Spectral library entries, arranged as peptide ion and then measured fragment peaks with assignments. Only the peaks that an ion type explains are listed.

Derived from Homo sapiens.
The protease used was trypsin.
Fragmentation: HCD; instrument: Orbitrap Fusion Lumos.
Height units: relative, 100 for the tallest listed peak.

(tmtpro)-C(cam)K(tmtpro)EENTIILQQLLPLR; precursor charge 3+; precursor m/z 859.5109
    m/z=175.1187 | rel=38 | annotation=y1
    m/z=305.2142 | rel=23 | annotation=intact tag
    m/z=368.2287 | rel=29 | annotation=y3-NH3
    m/z=385.2552 | rel=57 | annotation=y3
    m/z=498.3398 | rel=22 | annotation=y4
    m/z=513.7989 | rel=19 | annotation=b3^2
    m/z=578.3206 | rel=35 | annotation=b4^2
    m/z=611.4227 | rel=20 | annotation=y5
    m/z=635.3416 | rel=48 | annotation=b5^2
    m/z=676.8588 | rel=25 | annotation=b6-H2O^2
    m/z=685.8657 | rel=67 | annotation=b6^2
    m/z=733.4028 | rel=20 | annotation=b7-H2O^2
    m/z=739.4818 | rel=29 | annotation=y6
    m/z=742.4077 | rel=92 | annotation=b7^2
    m/z=798.9496 | rel=91 | annotation=b8^2
    m/z=853.5020 | rel=18 | annotation=precursor-H2O^3
    m/z=853.8340 | rel=60 | annotation=precursor-NH3^3
    m/z=855.4919 | rel=25 | annotation=b9^2
    m/z=867.5407 | rel=48 | annotation=y7
    m/z=919.5184 | rel=28 | annotation=b10^2
    m/z=980.6237 | rel=92 | annotation=y8
    m/z=983.5474 | rel=24 | annotation=b11^2
    m/z=1040.0909 | rel=21 | annotation=b12^2
    m/z=1093.7075 | rel=100 | annotation=y9
    m/z=1206.7898 | rel=29 | annotation=y10
    m/z=1307.8386 | rel=26 | annotation=y11
    m/z=1421.8787 | rel=26 | annotation=y12
    m/z=1550.9259 | rel=28 | annotation=y13
Assignment confidence: confident

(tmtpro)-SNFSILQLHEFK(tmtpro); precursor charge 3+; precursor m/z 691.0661
    m/z=110.0714 | rel=59 | annotation=imm H
    m/z=120.0808 | rel=17 | annotation=imm F
    m/z=242.1498 | rel=14 | annotation=internal LQ
    m/z=267.1086 | rel=18 | annotation=internal HE
    m/z=305.2144 | rel=30 | annotation=intact tag
    m/z=432.7486 | rel=49 | annotation=y4^2
    m/z=451.3201 | rel=74 | annotation=y1
    m/z=506.2898 | rel=19 | annotation=b2
    m/z=598.3882 | rel=95 | annotation=y2
    m/z=653.3580 | rel=27 | annotation=b3
    m/z=709.4205 | rel=16 | annotation=y3-H2O
    m/z=722.3793 | rel=35 | annotation=b4-H2O
    m/z=727.4311 | rel=88 | annotation=y3
    m/z=737.4048 | rel=21 | annotation=b10^2
    m/z=740.3898 | rel=75 | annotation=b4
    m/z=825.4791 | rel=12 | annotation=a5
    m/z=835.4645 | rel=16 | annotation=b5-H2O
    m/z=853.4733 | rel=100 | annotation=b5
    m/z=864.4893 | rel=86 | annotation=y4
    m/z=966.5576 | rel=65 | annotation=b6
    m/z=977.5727 | rel=29 | annotation=y5
    m/z=1094.6151 | rel=65 | annotation=b7
    m/z=1105.6315 | rel=12 | annotation=y6
    m/z=1207.6987 | rel=37 | annotation=b8
Assignment confidence: confident

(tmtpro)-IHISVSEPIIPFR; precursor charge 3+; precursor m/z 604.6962
    m/z=110.0712 | rel=40 | annotation=imm H
    m/z=120.0807 | rel=7 | annotation=imm F
    m/z=175.1186 | rel=13 | annotation=y1
    m/z=183.1487 | rel=19 | annotation=internal PI-CO
    m/z=211.1436 | rel=12 | annotation=internal PI
    m/z=278.1821 | rel=80 | annotation=b2^2
    m/z=334.7242 | rel=21 | annotation=b3^2
    m/z=369.2350 | rel=70 | annotation=b4-H2O^2
    m/z=371.7337 | rel=9 | annotation=y6^2
    m/z=378.2401 | rel=58 | annotation=b4^2
    m/z=390.3032 | rel=11 | annotation=a1
    m/z=402.2129 | rel=27 | annotation=y3-NH3
    m/z=418.2985 | rel=78 | annotation=b1
    m/z=418.7691 | rel=11 | annotation=b5-H2O^2
    m/z=419.2396 | rel=40 | annotation=y3
    m/z=462.2852 | rel=20 | annotation=b6-H2O^2
    m/z=471.2906 | rel=8 | annotation=b6^2
    m/z=527.3632 | rel=13 | annotation=a2
    m/z=532.3236 | rel=19 | annotation=y4
    m/z=555.3574 | rel=98 | annotation=b2
    m/z=645.4075 | rel=13 | annotation=y5
    m/z=668.4415 | rel=8 | annotation=b3
    m/z=742.4602 | rel=100 | annotation=y6
    m/z=755.4738 | rel=8 | annotation=b4
    m/z=871.5021 | rel=12 | annotation=y7
    m/z=958.5347 | rel=48 | annotation=y8
    m/z=1057.6027 | rel=16 | annotation=y9
    m/z=1144.6348 | rel=38 | annotation=y10
    m/z=1145.6377 | rel=40 | annotation=y10 M+1
Assignment confidence: confident